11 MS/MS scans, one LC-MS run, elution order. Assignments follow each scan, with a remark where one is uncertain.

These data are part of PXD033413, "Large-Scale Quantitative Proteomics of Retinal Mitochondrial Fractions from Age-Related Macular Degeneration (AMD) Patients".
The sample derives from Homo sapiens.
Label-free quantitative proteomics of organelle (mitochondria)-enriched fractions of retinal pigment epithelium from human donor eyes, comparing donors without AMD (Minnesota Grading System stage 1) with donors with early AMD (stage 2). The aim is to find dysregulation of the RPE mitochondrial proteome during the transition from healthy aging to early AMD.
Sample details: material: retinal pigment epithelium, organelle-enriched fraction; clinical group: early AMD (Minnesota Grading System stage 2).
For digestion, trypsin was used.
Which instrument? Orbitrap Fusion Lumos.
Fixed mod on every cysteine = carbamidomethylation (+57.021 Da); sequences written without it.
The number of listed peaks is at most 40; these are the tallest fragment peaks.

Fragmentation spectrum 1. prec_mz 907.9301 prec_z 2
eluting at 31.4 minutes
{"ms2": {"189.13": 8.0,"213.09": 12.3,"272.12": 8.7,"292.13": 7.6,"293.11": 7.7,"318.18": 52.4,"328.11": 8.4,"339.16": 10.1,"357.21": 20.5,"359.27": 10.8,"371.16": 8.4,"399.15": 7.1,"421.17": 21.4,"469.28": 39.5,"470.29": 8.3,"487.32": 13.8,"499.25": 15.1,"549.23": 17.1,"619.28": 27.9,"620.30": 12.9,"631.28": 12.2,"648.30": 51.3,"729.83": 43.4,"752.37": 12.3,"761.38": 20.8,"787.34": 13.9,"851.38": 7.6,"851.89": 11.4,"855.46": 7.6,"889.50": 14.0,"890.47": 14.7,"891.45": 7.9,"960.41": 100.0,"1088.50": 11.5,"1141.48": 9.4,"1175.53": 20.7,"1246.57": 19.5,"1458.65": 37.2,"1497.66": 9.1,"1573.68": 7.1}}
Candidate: IKDPDASKPEDWDER[Methyl] (fair); or IKDPDASKPEDWDE[Methyl]R (speculative)
Too few site-determining ions to place the modification firmly.
Species: Homo sapiens
Assigned peaks (first sequence): 189.13 -> y1 | 318.18 -> y2 | 619.28 -> y4 | 960.41 -> y7 | 1088.50 -> y8 | 1175.53 -> y9 | 1246.57 -> y10 | 1458.65 -> y12 | 729.83 -> y12++ | 1573.68 -> y13 | 787.34 -> y13++ | 851.38 -> y14++ | 357.21 -> b3 | 855.46 -> b8 | 1497.66 -> b13 | 213.09 -> DP internal | 328.11 -> DPD internal | 499.25 -> PDASK internal | 851.89 -> y14++ 13C

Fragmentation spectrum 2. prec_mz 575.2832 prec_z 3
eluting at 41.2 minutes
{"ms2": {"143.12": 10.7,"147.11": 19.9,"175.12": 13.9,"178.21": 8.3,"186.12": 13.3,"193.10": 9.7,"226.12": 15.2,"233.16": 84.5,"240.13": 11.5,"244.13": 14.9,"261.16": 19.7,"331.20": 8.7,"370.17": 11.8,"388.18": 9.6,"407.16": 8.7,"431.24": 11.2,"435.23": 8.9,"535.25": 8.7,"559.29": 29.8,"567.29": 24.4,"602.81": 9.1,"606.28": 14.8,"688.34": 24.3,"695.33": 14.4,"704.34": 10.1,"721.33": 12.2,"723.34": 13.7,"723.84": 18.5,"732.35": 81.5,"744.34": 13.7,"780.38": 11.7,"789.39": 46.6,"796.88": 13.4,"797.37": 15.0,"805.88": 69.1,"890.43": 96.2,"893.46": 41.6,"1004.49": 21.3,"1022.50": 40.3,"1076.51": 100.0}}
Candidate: IFGSN[Deamidated]KWTTEQQQR (good)
Share of listed intensity explained: 67%
Bond coverage: 10 of 13
Species: Homo sapiens
Assigned peaks: 175.12 -> y1 | 431.24 -> y3 | 559.29 -> y4 | 688.34 -> y5 | 789.39 -> y6 | 890.43 -> y7 | 1076.51 -> y8 | 602.81 -> y9++ | 732.35 -> y12++ | 805.88 -> y13++ | 261.16 -> b2 | 723.34 -> y12-H2O++ | 723.84 -> y12-NH3++ | 796.88 -> y13-H2O++ | 797.37 -> y13-NH3++ | 233.16 -> a2 | 244.13 -> N[Deamidated]K internal | 388.18 -> GSN[Deamidated]K internal | 407.16 -> FGSN[Deamidated] internal

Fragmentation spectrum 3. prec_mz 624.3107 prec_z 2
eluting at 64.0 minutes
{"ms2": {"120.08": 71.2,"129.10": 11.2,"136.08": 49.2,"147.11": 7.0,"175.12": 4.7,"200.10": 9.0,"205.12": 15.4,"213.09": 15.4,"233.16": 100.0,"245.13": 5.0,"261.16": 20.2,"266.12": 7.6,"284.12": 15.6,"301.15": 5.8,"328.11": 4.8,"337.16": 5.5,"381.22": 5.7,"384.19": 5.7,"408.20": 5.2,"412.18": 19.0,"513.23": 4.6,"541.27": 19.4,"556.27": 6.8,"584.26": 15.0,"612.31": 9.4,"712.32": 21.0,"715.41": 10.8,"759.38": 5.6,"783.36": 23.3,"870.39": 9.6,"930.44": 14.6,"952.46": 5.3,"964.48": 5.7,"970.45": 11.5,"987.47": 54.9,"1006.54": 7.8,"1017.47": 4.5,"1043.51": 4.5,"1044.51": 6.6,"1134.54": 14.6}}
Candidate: LFGGNFAHQASV (firm)
Share of listed intensity explained: 56%
Bond coverage: 7 of 11
Species: Homo sapiens
Assigned peaks: 205.12 -> y2 | 541.27 -> y5 | 612.31 -> y6 | 759.38 -> y7 | 930.44 -> y9 | 987.47 -> y10 | 1134.54 -> y11 | 261.16 -> b2 | 1043.51 -> b10 | 233.16 -> a2 | 200.10 -> QA internal | 266.12 -> HQ internal | 337.16 -> AHQ internal | 408.20 -> AHQA internal | 120.08 -> imm(F)

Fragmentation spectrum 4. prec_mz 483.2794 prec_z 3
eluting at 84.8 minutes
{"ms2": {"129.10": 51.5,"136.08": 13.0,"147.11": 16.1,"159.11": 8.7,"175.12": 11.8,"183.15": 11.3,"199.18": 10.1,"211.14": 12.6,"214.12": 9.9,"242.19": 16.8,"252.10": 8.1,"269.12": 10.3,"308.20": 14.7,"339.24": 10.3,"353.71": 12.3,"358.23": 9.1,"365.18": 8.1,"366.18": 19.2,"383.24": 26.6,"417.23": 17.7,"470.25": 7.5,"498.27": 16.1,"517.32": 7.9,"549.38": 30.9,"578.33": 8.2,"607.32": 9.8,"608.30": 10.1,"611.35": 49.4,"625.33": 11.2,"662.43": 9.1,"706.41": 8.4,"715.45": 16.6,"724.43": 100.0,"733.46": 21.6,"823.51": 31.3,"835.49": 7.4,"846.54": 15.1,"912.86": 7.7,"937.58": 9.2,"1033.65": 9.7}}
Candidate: SGVNGPLVILDHVK (firm)
Share of listed intensity explained: 62%
Bond coverage: 7 of 13
Species: Homo sapiens
Assigned peaks: 147.11 -> y1 | 383.24 -> y3 | 498.27 -> y4 | 611.35 -> y5 | 724.43 -> y6 | 823.51 -> y7 | 1033.65 -> y9 | 517.32 -> y9++ | 625.33 -> b7 | 129.10 -> y1-H2O | 706.41 -> y6-H2O | 353.71 -> y6-H2O++ | 607.32 -> b7-H2O | 608.30 -> b7-NH3 | 183.15 -> PL-CO internal | 211.14 -> PL internal | 214.12 -> VN internal | 269.12 -> NGP internal | 366.18 -> LDH internal

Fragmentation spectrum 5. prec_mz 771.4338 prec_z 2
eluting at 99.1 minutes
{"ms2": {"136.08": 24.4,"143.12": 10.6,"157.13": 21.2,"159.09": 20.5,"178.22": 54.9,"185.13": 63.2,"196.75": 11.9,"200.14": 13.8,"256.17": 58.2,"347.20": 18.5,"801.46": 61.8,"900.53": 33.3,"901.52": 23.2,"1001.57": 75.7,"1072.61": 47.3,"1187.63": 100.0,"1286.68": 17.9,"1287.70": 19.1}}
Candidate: LAAVDATVNQVLASR[Methyl] (good)
Share of listed intensity explained: 71%
Bond coverage: 8 of 14
Species: Homo sapiens
Assigned peaks: 347.20 -> y3 | 801.46 -> y7 | 900.53 -> y8 | 1001.57 -> y9 | 1072.61 -> y10 | 1187.63 -> y11 | 185.13 -> b2 | 256.17 -> b3 | 157.13 -> a2

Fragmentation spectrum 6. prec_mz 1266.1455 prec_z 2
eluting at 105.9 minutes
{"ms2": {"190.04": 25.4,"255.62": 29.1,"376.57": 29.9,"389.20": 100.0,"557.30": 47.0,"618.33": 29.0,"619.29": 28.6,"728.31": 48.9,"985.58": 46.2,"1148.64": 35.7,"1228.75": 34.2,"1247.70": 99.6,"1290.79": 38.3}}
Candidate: KGSITSVQAIYVPADDLTDPAPATT (tentative)
Assigned peaks: 389.20 -> y4 | 557.30 -> y6 | 985.58 -> b10 | 1148.64 -> b11 | 1247.70 -> b12

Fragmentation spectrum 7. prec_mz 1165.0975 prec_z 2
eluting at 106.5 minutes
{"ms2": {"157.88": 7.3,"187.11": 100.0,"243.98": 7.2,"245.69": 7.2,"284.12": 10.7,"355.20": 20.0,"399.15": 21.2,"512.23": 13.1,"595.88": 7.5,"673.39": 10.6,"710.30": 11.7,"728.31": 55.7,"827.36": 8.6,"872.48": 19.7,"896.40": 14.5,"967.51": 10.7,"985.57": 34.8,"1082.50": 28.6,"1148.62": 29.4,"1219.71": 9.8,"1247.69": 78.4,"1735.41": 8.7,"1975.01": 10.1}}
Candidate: KGSITSVQAIYVPADDLTDPAPA (good)
Share of listed intensity explained: 74%
Bond coverage: 7 of 22
Species: Homo sapiens
Assigned peaks: 187.11 -> y2 | 355.20 -> y4 | 1082.50 -> y11 | 673.39 -> b7 | 872.48 -> b9 | 985.57 -> b10 | 1148.62 -> b11 | 1247.69 -> b12 | 1975.01 -> b19 | 896.40 -> y9-H2O | 284.12 -> PAD internal | 399.15 -> PADD internal | 512.23 -> PADDL internal

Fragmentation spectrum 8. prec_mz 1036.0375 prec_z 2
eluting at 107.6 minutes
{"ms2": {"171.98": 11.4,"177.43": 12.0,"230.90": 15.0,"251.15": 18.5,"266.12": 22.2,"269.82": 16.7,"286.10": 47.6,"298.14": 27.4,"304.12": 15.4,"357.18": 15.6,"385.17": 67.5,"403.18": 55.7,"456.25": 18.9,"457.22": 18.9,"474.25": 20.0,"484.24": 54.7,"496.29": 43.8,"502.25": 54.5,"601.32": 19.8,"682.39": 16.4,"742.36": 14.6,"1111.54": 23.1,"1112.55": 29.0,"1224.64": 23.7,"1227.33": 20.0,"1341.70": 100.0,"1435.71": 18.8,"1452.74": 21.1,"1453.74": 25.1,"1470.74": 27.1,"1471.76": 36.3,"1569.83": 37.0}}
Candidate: VSDTVVEPYNATLSVHQLV (good)
Share of listed intensity explained: 61%
Bond coverage: 6 of 18
Assigned peaks: 496.29 -> y4 | 682.39 -> y6 | 1341.70 -> y12 | 1569.83 -> y14 | 403.18 -> b4 | 502.25 -> b5 | 601.32 -> b6 | 1452.74 -> y13-H2O | 1453.74 -> y13-NH3 | 385.17 -> b4-H2O | 484.24 -> b5-H2O | 266.12 -> HQ internal | 286.10 -> SDT-H2O internal | 304.12 -> SDT internal

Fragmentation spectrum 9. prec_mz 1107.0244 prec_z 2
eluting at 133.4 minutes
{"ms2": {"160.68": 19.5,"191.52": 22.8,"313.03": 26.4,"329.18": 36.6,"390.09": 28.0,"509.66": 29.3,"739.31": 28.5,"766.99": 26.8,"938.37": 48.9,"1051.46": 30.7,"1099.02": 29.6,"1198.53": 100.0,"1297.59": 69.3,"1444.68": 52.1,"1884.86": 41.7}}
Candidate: QSLPASNAFVFITGCD[Dehydrated]SGFGR (speculative); or QSLPASNAFVFIT[Dehydrated]GCDSGFGR (speculative); or QSLPASNAFVFITGCDS[Dehydrated]GFGR (speculative)
Too few site-determining ions to place the modification firmly.
Assigned peaks (first sequence): 938.37 -> y9 | 1051.46 -> y10 | 1198.53 -> y11 | 1297.59 -> y12 | 1444.68 -> y13 | 1884.86 -> y18 | 329.18 -> b3

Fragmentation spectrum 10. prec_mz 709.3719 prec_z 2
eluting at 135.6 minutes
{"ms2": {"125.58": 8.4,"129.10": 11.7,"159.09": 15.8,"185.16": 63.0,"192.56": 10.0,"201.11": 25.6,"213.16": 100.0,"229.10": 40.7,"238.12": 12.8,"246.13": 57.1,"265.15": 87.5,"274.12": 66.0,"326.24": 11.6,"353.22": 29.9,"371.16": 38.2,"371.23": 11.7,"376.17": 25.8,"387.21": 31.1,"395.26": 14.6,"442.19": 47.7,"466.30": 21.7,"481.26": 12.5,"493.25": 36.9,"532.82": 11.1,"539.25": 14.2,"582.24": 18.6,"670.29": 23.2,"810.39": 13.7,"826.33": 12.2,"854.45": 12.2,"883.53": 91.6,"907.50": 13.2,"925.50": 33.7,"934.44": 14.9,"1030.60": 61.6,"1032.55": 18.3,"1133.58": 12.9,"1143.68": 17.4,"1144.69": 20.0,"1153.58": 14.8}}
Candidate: VIISAPSADAPMFV (good)
Share of listed intensity explained: 46%
Bond coverage: 6 of 13
Species: Homo sapiens
Assigned peaks: 265.15 -> y2 | 493.25 -> y4 | 934.44 -> y9 | 213.16 -> b2 | 326.24 -> b3 | 854.45 -> b9 | 925.50 -> b10 | 1153.58 -> b12 | 395.26 -> b4-H2O | 466.30 -> b5-H2O | 907.50 -> b10-H2O | 185.16 -> a2 | 371.16 -> PSAD internal | 376.17 -> PMF internal | 442.19 -> PSADA internal | 539.25 -> PSADAP internal

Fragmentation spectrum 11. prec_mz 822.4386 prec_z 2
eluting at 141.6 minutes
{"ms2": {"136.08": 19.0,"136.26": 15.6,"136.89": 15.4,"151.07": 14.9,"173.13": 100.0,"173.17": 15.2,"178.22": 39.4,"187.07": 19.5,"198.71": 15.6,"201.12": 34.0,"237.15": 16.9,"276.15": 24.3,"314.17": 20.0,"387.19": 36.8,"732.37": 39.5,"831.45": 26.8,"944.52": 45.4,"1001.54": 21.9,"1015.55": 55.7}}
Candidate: no reliable match